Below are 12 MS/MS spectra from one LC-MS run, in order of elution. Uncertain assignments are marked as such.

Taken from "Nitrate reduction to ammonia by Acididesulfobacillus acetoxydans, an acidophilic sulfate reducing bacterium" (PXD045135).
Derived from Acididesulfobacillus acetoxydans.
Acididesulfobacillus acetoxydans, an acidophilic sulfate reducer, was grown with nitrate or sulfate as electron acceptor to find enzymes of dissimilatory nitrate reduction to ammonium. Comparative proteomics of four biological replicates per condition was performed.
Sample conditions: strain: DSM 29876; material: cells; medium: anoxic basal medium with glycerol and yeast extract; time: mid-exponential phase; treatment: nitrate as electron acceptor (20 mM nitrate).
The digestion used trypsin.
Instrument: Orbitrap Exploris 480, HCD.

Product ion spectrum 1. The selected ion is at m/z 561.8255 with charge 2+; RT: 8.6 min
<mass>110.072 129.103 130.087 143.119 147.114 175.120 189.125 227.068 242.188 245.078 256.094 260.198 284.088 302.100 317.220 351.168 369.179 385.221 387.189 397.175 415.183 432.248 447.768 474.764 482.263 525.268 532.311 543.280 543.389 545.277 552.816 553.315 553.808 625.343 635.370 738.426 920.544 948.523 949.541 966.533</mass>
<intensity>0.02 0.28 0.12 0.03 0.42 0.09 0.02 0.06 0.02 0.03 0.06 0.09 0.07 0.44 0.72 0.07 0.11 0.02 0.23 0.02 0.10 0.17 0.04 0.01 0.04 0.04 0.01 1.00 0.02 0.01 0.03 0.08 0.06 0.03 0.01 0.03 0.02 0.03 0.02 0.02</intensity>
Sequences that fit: {"VERLHALER": "strong"}
Share of listed intensity explained: 9% | Cleavages seen: 5 of 8
Peak assignments:
175.120	y1+
553.315	precursor-NH3++
447.768	y7++
625.343	y5+
948.523	b8+
738.426	y6+
552.816	precursor-H2O++
385.221	b3+
110.072	imm(H)
474.764	b8++
635.370	b5+

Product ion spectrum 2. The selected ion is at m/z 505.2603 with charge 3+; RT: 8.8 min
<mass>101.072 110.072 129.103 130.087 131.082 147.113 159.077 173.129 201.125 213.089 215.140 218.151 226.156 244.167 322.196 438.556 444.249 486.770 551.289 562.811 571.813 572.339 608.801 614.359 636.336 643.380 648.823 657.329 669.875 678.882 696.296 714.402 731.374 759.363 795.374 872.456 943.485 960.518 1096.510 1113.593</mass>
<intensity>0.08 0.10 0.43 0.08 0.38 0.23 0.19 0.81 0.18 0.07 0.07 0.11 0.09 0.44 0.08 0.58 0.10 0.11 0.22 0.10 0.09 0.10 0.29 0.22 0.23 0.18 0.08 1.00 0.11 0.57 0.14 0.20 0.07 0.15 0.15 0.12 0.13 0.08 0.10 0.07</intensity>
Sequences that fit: {"TVPDEAGAREAAQAK": "strong"}
Share of listed intensity explained: 49% | Cleavages seen: 6 of 14
Peak assignments:
657.329	y13++
173.129	a2+
438.556	y13+++
129.103	y1-H2O+
608.801	y12++
147.113	y1+
551.289	y11++
201.125	b2+
218.151	y2+
486.770	y10++
101.072	imm(Q)
130.087	y1-NH3+
648.823	b13++
Probable co-eluting peptide: SAEVRESIAKAEPK (3+), giving b2+ 159.077, y2+ 244.167, y4+ 444.249, y5+ 572.339, y6+ 643.380, b7+ 759.363, b8+ 872.456, b9+ 943.485

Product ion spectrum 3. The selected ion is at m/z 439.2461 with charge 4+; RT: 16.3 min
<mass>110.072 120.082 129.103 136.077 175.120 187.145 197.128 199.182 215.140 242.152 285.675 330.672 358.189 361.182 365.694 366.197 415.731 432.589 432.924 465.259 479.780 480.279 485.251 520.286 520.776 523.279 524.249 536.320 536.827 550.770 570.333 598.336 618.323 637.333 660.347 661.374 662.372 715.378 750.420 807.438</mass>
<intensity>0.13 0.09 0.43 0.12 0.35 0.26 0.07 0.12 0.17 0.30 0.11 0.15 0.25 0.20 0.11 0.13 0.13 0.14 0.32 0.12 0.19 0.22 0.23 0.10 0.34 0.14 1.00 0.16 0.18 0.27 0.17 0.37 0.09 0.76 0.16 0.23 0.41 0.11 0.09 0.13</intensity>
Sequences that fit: {"VRDNLVQGLVHGGHPR": "strong"}
Share of listed intensity explained: 21% | Cleavages seen: 6 of 15
Peak assignments:
598.336	b5+
175.120	y1+
520.776	y10-NH3++
485.251	b4+
330.672	y6++
523.279	y5+
110.072	imm(H)
465.259	y9++
120.082	b2-NH3++

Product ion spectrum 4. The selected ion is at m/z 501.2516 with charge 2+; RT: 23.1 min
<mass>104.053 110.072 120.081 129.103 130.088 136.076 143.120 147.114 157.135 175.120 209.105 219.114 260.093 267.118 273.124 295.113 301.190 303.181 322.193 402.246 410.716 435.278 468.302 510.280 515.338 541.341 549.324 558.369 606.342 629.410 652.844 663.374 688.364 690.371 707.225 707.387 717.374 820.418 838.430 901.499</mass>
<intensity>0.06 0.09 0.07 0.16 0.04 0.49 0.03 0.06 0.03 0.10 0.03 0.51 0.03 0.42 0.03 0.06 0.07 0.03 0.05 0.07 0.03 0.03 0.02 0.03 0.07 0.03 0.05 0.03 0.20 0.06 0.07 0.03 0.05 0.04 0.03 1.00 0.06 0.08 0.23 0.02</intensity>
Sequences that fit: {"YMTGNIFR": "very strong"}
Share of listed intensity explained: 64% | Cleavages seen: 7 of 7
Peak assignments:
707.387	y6+
136.076	imm(Y)
267.118	a2+
838.430	y7+
606.342	y5+
175.120	y1+
820.418	y7-H2O+
120.081	imm(F)
295.113	b2+
104.053	imm(M)
322.193	y2+
549.324	y4+
690.371	y6-NH3+
410.716	y7-H2O++
273.124	internal TGN
435.278	y3+

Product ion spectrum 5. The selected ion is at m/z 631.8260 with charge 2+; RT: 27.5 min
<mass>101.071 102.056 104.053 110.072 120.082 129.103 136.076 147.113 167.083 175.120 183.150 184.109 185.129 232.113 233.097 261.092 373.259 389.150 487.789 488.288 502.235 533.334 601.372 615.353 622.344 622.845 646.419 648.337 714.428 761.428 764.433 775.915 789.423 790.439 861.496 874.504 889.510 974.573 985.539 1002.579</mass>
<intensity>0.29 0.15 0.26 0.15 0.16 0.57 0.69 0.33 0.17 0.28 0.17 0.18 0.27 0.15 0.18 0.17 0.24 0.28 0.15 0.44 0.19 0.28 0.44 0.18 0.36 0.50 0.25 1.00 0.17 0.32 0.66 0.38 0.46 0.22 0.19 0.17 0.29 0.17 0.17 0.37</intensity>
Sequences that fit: {"MEQLLPQFEK": "strong"}
Share of listed intensity explained: 38% | Cleavages seen: 5 of 9
Peak assignments:
648.337	y5+
129.103	y1-H2O+
1002.579	y8+
147.113	y1+
761.428	y6+
101.071	imm(Q)
389.150	b3+
104.053	imm(M)
502.235	b4+
233.097	a2+
985.539	y8-NH3+
874.504	y7+
261.092	b2+
120.082	imm(F)
102.056	imm(E)
Probable co-eluting peptide: IAVLDRTKEPGSPGEPLYLDVVR (4+), giving y1+ 175.120, b2+ 185.129, y3+ 373.259, y4+ 488.288, y5+ 601.372, y6+ 764.433, y8+ 974.573

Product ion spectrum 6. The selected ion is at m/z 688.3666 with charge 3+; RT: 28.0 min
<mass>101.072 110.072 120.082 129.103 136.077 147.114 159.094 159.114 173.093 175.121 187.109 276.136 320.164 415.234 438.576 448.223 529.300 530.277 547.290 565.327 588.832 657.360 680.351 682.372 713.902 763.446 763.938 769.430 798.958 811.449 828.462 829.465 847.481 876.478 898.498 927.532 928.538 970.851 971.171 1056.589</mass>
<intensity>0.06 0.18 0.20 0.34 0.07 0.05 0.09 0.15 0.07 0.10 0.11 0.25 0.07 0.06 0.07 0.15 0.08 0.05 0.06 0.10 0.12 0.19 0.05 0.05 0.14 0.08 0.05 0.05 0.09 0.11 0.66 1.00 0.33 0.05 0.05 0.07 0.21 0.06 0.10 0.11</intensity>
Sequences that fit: {"VNLHSFLPAWEIEKDHK": "weak"}
Peak assignments:
129.103	y1-H2O+
120.082	imm(F)
110.072	imm(H)
811.449	b7+
159.094	imm(W)
320.164	y5-NH3++
682.372	precursor-H2O+++
147.114	y1+
769.430	y6+
680.351	b6-H2O+

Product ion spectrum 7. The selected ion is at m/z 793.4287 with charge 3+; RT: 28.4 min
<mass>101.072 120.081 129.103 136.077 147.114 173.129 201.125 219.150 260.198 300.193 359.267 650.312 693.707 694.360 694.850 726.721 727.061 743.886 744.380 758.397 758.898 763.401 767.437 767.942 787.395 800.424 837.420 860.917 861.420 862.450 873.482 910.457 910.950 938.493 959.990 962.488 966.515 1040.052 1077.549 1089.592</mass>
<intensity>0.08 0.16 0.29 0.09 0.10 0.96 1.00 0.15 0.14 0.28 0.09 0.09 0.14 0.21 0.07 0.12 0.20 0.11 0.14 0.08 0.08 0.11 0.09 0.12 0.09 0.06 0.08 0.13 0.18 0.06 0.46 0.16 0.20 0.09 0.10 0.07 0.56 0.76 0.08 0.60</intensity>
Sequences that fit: {"TVVFGEPDEKQREIYEVVLK": "strong"}
Share of listed intensity explained: 71% | Cleavages seen: 8 of 19
Peak assignments:
201.125	b2+
173.129	a2+
1040.052	y17++
1089.592	y18++
966.515	y16++
873.482	y14++
129.103	y1-H2O+
300.193	b3+
727.061	y18+++ M+1
120.081	imm(F)
260.198	y2+
767.942	y12++ M+1
726.721	y18+++
147.114	y1+
767.437	y12++
136.077	imm(Y)
359.267	y3+
101.072	imm(Q)

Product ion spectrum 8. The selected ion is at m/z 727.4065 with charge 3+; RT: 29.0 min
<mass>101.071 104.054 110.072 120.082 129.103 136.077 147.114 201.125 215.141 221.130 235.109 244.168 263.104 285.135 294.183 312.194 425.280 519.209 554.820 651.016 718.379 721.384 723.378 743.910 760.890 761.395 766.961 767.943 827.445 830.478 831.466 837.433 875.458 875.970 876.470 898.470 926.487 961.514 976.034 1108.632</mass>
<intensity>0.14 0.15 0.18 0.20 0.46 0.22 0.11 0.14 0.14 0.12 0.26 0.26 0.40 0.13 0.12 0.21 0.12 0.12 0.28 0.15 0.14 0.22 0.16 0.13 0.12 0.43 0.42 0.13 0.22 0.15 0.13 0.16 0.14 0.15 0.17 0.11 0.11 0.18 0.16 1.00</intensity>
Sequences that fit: {"DFVTGQPTLIPLAGPANKQGR": "strong"}
Share of listed intensity explained: 44% | Cleavages seen: 5 of 20
Peak assignments:
1108.632	y11+
766.961	y15++
263.104	b2+
554.820	y11++
235.109	a2+
827.445	y8+
721.384	precursor-H2O+++
312.194	internal PTL
120.082	imm(F)
101.071	imm(Q)
425.280	internal PTLI
294.183	internal PTL-H2O
898.470	y9+

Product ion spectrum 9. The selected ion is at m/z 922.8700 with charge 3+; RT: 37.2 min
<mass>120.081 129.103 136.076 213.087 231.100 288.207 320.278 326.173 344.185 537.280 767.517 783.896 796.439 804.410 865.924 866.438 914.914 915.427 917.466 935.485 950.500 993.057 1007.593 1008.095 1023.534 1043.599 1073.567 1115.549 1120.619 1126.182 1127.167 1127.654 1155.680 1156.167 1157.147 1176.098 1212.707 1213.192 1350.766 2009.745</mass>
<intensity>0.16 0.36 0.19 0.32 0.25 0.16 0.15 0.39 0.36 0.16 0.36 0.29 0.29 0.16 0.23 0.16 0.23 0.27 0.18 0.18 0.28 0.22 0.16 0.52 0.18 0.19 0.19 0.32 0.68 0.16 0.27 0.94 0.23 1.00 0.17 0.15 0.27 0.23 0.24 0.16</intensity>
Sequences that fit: {"ETLLGPAAPIVILETKPGAVPENLAPR": "strong"}
Share of listed intensity explained: 37% | Cleavages seen: 9 of 26
Peak assignments:
1156.167	b23++
1120.619	y11+
326.173	b3-H2O+
344.185	b3+
213.087	b2-H2O+
796.439	y7+
1212.707	b24++
1127.167	y22++
231.100	b2+
1155.680	y23++
1007.593	y19++

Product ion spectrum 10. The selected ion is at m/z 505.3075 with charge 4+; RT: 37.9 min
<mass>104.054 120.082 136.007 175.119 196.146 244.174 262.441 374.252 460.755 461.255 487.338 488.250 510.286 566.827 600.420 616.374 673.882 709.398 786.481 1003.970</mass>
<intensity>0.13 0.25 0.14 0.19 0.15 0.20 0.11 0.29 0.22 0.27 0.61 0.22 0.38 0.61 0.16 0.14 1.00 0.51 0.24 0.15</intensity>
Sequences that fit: {"[-17.0265]-QLSQLRPDVLVDAILAKR": "strong"}
Share of listed intensity explained: 37% | Cleavages seen: 6 of 17
Peak assignments:
487.338	y4+
709.398	b6+
374.252	y3+
786.481	y7+
244.174	y4++
175.119	y1+
600.420	y5+

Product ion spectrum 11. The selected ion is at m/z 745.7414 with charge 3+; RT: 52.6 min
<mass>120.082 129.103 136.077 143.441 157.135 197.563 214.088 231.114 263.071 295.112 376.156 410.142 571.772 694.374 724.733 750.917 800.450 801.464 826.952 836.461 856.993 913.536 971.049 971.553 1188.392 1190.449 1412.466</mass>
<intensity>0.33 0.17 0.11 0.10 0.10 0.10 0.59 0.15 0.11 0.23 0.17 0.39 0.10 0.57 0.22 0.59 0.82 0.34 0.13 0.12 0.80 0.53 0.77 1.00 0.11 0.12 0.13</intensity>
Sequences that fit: {"FM[+15.9949]DLLVLPNILDVFERER": "strong"}
Share of listed intensity explained: 73% | Cleavages seen: 6 of 17
Peak assignments:
971.553	y16++ M+1
800.450	y13++
856.993	y14++
971.049	y16++
750.917	y12++
694.374	y11++
913.536	y15++
410.142	b3+
120.082	imm(F)
295.112	b2+
376.156	internal M[+15.9949]DL
231.114	b2-CH4SO+
263.071	internal M[+15.9949]D

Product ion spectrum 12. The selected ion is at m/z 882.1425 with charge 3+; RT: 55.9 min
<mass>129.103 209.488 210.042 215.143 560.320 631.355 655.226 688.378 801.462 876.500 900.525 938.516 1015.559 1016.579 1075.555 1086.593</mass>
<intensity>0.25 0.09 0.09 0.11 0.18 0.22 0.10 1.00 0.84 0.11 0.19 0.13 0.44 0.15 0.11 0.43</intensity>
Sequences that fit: {"GMKGPENFTILEQLADVIGAAVGASR": "strong"}
Share of listed intensity explained: 74% | Cleavages seen: 7 of 25
Peak assignments:
688.378	y8+
801.462	y9+
1015.559	y11+
1086.593	y12+
631.355	y7+
900.525	y10+
560.320	y6+